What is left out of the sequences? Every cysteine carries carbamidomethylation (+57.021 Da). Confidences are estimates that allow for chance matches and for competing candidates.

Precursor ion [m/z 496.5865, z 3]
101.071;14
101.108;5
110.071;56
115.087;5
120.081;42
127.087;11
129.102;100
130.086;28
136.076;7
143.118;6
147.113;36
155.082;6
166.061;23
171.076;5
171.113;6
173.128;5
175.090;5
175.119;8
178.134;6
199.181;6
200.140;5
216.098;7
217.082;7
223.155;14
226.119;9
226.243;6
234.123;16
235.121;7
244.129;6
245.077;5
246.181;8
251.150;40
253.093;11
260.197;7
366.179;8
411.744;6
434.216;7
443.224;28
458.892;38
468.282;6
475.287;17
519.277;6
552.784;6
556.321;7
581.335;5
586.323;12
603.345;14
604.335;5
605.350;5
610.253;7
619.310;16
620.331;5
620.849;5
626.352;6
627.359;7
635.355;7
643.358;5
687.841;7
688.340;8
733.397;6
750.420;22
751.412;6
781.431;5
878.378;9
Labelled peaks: immonium Q at 101.071 | immonium K at 101.108 | immonium H at 110.071 | immonium F at 120.081 | y1-H2O at 129.102 | y1-NH3 at 130.086 | y1 at 147.113 | internal TN at 216.098 | internal DE-CO at 217.082 | a2 at 223.155 | internal DK at 244.129 | internal DE at 245.077 | b2 at 251.150 | internal HD at 253.093 | y2 at 260.197 | b3 at 366.179 | y11³⁺ at 458.892 | y4 at 475.287 | y9-H2O²⁺ at 552.784 | y5-NH3 at 586.323 | y5 at 603.345 | b5 at 610.253 | y10²⁺ at 619.310 | y11²⁺ at 687.841 | y11²⁺ iso1 at 688.340 | y6-NH3 at 733.397 | y6 at 750.420
Shortlist:
- LHDEDKFQTNLK	confident
Modified residues: none
Chemical formula: C65H102N18O22
Calculated monoisotopic mass: 1486.7416 Da
Precursor mass error: -2.6 ppm
Explained intensity: 66%
Backbone bonds with an ion: 9 of 11
Precursor neutral mass: 1486.738 Da
Stretches of unproven order: E4-D5, T9-N10

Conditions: Protease used: trypsin. Instrument of acquisition: Orbitrap Exploris 480.